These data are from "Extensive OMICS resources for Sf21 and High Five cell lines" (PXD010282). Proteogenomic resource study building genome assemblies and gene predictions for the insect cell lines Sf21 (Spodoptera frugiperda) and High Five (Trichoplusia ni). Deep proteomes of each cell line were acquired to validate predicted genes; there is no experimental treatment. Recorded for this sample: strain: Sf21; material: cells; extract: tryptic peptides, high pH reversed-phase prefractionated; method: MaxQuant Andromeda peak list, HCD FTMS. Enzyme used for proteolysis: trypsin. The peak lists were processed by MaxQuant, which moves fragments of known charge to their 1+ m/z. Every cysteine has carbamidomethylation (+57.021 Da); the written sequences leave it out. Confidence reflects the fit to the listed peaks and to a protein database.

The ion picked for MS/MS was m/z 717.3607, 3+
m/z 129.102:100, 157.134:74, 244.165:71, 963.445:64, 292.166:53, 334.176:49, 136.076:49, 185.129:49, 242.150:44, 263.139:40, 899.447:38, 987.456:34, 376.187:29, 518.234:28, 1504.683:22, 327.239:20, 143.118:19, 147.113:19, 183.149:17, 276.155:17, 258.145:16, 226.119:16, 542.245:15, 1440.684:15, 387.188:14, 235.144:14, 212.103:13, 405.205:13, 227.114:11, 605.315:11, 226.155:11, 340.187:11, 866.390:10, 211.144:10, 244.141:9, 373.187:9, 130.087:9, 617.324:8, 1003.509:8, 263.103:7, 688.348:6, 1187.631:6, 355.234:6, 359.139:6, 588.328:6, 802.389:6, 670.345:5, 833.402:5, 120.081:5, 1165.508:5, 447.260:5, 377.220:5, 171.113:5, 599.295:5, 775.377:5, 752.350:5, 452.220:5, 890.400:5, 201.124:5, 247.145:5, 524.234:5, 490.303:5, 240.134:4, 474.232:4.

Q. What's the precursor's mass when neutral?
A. The neutral mass is 2149.060 Da, from (m/z − 1.00728) × 3.

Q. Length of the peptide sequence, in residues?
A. 19 residues long.

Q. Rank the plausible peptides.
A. LAGIYKPIESDPNM(ox)SIEEK (prob. 0.99)

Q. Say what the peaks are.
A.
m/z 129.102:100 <y1-H2O>, 157.134:74 <a2>, 244.165:71 <unassigned>, 963.445:64 <y8>, 292.166:53 <unassigned>, 334.176:49 <GIY internal>, 136.076:49 <immonium Y>, 185.129:49 <b2>, 242.150:44 <b3>, 263.139:40 <unassigned>, 899.447:38 <y8-CH4SO>, 987.456:34 <unassigned>, 376.187:29 <unassigned>, 518.234:28 <unassigned>, 1504.683:22 <y13>, 327.239:20 <a4>, 143.118:19 <unassigned>, 147.113:19 <y1>, 183.149:17 <unassigned>, 276.155:17 <y2>, 258.145:16 <y2-H2O>, 226.119:16 <unassigned>, 542.245:15 <PIESD internal>, 1440.684:15 <y13-CH4SO>, 387.188:14 <y3-H2O>, 235.144:14 <unassigned>, 212.103:13 <unassigned>, 405.205:13 <unassigned>, 227.114:11 <unassigned>, 605.315:11 <y5>, 226.155:11 <unassigned>, 340.187:11 <PIE internal>, 866.390:10 <y7>, 211.144:10 <unassigned>, 244.141:9 <unassigned>, 373.187:9 <unassigned>, 130.087:9 <y1-NH3>, 617.324:8 <unassigned>, 1003.509:8 <unassigned>, 263.103:7 <unassigned>, 688.348:6 <y6-CH4SO>, 1187.631:6 <b11>, 355.234:6 <b4>, 359.139:6 <PNM(ox) internal>, 588.328:6 <unassigned>, 802.389:6 <y7-CH4SO>, 670.345:5 <unassigned>, 833.402:5 <unassigned>, 120.081:5 <unassigned>, 1165.508:5 <y10>, 447.260:5 <unassigned>, 377.220:5 <unassigned>, 171.113:5 <unassigned>, 599.295:5 <unassigned>, 775.377:5 <unassigned>, 752.350:5 <y6>, 452.220:5 <unassigned>, 890.400:5 <unassigned>, 201.124:5 <unassigned>, 247.145:5 <unassigned>, 524.234:5 <unassigned>, 490.303:5 <unassigned>, 240.134:4 <unassigned>, 474.232:4 <unassigned>.

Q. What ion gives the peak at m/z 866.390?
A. m/z: 866.390 | Ion: y7 | Description: the last 7 residues (NMSIEEK), charge 1+

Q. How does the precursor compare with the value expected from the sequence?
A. That is an error of -0.5 ppm, since the calculated m/z is 717.3610.

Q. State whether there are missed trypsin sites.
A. No, none.

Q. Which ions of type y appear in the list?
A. y1, y2, y5, y6, y7, y8, y10 and y13.